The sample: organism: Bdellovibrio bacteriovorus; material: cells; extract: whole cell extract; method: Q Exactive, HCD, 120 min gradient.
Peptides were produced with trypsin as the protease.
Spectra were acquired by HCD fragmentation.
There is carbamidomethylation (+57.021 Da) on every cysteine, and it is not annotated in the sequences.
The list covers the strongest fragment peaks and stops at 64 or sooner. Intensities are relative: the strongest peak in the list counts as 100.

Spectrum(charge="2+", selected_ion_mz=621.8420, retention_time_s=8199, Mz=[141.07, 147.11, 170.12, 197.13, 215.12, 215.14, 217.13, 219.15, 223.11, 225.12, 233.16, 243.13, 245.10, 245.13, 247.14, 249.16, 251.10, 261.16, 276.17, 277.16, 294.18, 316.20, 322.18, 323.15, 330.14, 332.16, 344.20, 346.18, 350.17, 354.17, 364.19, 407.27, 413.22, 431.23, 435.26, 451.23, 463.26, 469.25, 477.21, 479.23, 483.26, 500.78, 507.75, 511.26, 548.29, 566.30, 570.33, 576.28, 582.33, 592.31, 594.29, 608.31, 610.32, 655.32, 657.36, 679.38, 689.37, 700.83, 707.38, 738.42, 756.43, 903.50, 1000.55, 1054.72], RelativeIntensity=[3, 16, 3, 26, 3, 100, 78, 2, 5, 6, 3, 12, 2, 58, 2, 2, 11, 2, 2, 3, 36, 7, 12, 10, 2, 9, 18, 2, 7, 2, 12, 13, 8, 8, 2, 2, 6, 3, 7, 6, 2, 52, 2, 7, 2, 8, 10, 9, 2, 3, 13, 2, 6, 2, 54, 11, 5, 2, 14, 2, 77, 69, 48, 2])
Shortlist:
1. ELPFVSYLFK (confidence 99%)
PTMs: none
Formula: C63H91N11O15
Mass error: -0.1 ppm
Intensity explained: 83%
Source protein: Fimbrial assembly protein (B9G79_14180, A0A1Z3NAY5)
Residues: 682-691
Taxon: Bdellovibrio bacteriovorus
Observed mass: 1241.669 Da
Peak assignments:
147.11 y1+
294.18 y2+
407.27 y3+
570.33 y4+
657.36 y5+
756.43 y6+
903.50 y7+
1000.55 y8+
500.78 y8++
243.13 b2+
276.17 y2-H2O+
277.16 y2-NH3+
738.42 y6-H2O+
225.12 b2-H2O+
469.25 b4-H2O+
215.14 a2+
217.13 internal PF-CO
219.15 internal FV-CO
223.11 internal SY-CO
233.16 internal LF-CO
245.13 internal PF
247.14 internal FV
251.10 internal SY
261.16 internal LF
332.16 internal VSY-H2O
344.20 internal PFV
346.18 internal SYL-H2O
350.17 internal VSY
364.19 internal SYL
431.23 internal PFVS
463.26 internal VSYL
511.26 internal SYLF
594.29 internal PFVSY
707.38 internal PFVSYL